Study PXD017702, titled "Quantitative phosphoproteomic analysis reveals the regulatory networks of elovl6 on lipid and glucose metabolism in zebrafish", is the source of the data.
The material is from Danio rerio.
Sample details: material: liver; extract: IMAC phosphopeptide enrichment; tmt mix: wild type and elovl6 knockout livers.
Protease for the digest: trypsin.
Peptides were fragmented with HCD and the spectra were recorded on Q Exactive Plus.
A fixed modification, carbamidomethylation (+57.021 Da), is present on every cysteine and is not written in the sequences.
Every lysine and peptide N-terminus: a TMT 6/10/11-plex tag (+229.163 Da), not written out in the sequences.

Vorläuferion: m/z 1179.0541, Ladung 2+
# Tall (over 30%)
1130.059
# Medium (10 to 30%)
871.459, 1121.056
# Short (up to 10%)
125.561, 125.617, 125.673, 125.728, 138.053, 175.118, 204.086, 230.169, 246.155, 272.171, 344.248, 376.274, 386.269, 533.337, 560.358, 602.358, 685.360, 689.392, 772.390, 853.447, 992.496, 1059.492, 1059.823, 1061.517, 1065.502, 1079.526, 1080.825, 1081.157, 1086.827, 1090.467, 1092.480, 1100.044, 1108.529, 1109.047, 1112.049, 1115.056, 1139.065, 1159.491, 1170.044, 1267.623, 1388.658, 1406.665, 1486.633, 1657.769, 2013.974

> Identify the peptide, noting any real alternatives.
RFS[Phospho]SSSESPPDVSPNVEAR
Estimated probability: 90%

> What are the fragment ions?
y1 175.12; y2 246.16; y6 685.36; y7 772.39; y8 871.46; y12 1267.62; y16 1657.77; b1 386.27; b2 533.34; b7 1090.47; b11 1486.63; y8-H2O 853.45; b3-H3PO4 602.36; b4-H3PO4 689.39; b7-H3PO4 992.50; b8-H3PO4 1079.53; b8-H2O 1159.49; b11-H3PO4 1388.66; b17-H3PO4 2013.97; p-H3PO4++ 1130.06; p-H2O++ 1170.04; tag ion 230.17

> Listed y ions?
y1, y2, y6, y7, y8, y12 and y16.

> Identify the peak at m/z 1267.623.
Assignment for m/z 1267.623: y12, i.e. the last 12 residues (SPPDVSPNVEAR), charge 1+.